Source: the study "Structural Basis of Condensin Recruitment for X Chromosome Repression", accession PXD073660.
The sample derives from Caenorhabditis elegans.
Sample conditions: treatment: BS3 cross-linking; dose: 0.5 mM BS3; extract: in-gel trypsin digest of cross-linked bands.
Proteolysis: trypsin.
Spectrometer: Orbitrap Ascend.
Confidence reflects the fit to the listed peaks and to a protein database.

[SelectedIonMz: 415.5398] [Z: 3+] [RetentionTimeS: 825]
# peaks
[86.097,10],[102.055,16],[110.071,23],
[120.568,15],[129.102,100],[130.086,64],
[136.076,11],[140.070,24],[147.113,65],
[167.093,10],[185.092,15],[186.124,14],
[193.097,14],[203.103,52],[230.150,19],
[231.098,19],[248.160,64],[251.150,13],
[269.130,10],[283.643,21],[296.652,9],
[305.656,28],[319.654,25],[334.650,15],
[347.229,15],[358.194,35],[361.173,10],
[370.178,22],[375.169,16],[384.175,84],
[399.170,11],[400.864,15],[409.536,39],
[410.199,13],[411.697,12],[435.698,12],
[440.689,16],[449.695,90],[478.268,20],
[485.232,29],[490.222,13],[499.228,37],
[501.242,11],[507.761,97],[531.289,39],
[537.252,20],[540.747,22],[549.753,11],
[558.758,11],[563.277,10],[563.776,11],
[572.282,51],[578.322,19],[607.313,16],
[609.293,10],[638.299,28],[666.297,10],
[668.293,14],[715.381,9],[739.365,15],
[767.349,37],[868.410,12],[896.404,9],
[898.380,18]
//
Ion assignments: 147.113 [y1 +K]; 248.160 [y2 +T]; 347.229 [y3 +V]; 478.268 [y4 +M]; 607.313 [y5 +E]; 507.761 [y8(2+) +NRH]; 572.282 [y9(2+) +E]; 231.098 [b2 +TE]; 501.242 [b4 +NR]; 638.299 [b5 +H]; 319.654 [b5(2+)]; 767.349 [b6 +E]; 384.175 [b6(2+)]; 898.380 [b7 +M]; 449.695 [b7(2+)]; 499.228 [b8(2+) +V]; 549.753 [b9(2+) +T]; 129.102 [y1-H2O]; 130.086 [y1-NH3]; 230.150 [y2-H2O]; 563.277 [y9-H2O(2+)]; 375.169 [b6-H2O(2+)]; 440.689 [b7-H2O(2+)]; 490.222 [b8-H2O(2+)]; 540.747 [b9-H2O(2+)]; 203.103 [a2]; 409.536 [precursor-H2O(3+)]; 537.252 [internal ENRH]; 102.055 [Imm-E]; 110.071 [Imm-H]; 563.776 [y9-H2O(2+) 13C]
Interpretation: TENRHEMVTK
Confidence in the match: 0.99
Mods: none | Formula: C50H85N17O18S | Intensity explained: 68% | Bonds covered: 8 of 9 | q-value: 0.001 | Source protein: Condensin complex subunit capg-1 (capg-1, G5EFJ4) | Location: 911-920 | Species: Caenorhabditis elegans | Measured neutral mass: 1243.598 Da | Cleavage: one end was not made by the enzyme